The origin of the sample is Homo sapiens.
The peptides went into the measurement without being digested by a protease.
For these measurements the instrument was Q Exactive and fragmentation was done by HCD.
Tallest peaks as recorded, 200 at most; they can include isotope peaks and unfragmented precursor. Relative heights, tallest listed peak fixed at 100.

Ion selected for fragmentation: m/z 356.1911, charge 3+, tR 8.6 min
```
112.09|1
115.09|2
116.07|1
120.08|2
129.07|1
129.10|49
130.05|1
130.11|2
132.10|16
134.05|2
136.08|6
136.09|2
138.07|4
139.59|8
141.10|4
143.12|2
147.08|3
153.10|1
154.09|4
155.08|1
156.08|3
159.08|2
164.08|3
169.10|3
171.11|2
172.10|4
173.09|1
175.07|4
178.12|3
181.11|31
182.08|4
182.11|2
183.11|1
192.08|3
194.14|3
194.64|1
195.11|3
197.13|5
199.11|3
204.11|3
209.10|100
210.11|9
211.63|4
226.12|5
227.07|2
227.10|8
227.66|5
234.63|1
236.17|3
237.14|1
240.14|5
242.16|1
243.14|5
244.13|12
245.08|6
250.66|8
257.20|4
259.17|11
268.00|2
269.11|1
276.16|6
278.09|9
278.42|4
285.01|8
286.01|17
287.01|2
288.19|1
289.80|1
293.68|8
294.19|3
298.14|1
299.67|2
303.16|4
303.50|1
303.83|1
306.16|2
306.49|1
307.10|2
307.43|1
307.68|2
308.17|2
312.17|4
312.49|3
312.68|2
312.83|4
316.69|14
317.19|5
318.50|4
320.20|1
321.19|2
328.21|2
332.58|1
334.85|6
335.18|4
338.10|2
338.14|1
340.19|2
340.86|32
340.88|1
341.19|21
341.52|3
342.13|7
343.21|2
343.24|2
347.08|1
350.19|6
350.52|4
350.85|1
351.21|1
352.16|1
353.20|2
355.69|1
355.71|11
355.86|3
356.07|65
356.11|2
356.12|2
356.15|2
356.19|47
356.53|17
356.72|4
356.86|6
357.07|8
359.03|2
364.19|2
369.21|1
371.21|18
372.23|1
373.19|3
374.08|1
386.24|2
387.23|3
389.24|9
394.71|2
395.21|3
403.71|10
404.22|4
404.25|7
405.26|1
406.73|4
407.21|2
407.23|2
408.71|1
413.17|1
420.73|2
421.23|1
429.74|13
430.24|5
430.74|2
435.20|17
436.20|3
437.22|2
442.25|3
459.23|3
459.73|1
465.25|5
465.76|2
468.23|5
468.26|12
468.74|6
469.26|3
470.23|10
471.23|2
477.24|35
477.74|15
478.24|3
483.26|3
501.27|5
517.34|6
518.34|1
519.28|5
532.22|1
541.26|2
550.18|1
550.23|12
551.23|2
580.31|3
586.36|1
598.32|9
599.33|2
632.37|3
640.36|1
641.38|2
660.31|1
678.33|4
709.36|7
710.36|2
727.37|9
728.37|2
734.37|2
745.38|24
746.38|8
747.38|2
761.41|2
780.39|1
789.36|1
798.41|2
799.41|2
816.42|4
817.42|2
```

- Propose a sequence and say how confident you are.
  HAPEDKKEI
P(correct): 0.99

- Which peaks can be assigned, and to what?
  132.10 y1 | 181.11 a2 | 182.11 a2 13C | 209.10 b2 | 210.11 b2 13C | 243.14 y2-H2O | 250.66 y4-NH3^2+ | 259.17 y4^2+ | 298.14 internal APE | 306.16 b3 | 307.68 y5-H2O^2+ | 308.17 y5-NH3^2+ | 316.69 y5^2+ | 317.19 y5^2+ 13C | 342.13 internal PED | 350.19 prec-H2O^3+ | 350.52 prec-H2O^3+ 13C | 350.85 prec-H2O^3+ 13C2 | 356.19 prec^3+ | 356.53 prec^3+ 13C | 356.86 prec^3+ 13C2 | 372.23 internal DKK | 386.24 internal KKE | 389.24 y3 | 394.71 b7-H2O^2+ | 403.71 b7^2+ | 404.22 b7^2+ 13C | 407.21 a4 | 413.17 internal APED | 420.73 y7-H2O^2+ | 421.23 y7-H2O^2+ 13C | 429.74 y7^2+ | 430.24 y7^2+ 13C | 430.74 y7^2+ 13C2 | 435.20 b4 | 436.20 b4 13C | 459.23 b8-H2O^2+ | 459.73 b8-H2O^2+ 13C | 465.25 y8^2+ | 465.76 y8^2+ 13C | 470.23 internal PEDK | 471.23 internal PEDK 13C | 501.27 internal EDKK | 517.34 y4 | 518.34 y4 13C | 532.22 b5-H2O | 550.23 b5 | 551.23 b5 13C | 598.32 internal PEDKK | 599.33 internal PEDKK 13C | 632.37 y5 | 660.31 b6-H2O | 678.33 b6 | 727.37 internal PEDKKE | 728.37 internal PEDKKE 13C | 761.41 y6

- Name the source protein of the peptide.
  ATP-citrate synthase (ACLY, P53396), residues 172 to 180.

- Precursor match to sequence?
  +5.6 ppm, based on a calculated m/z of 356.1891.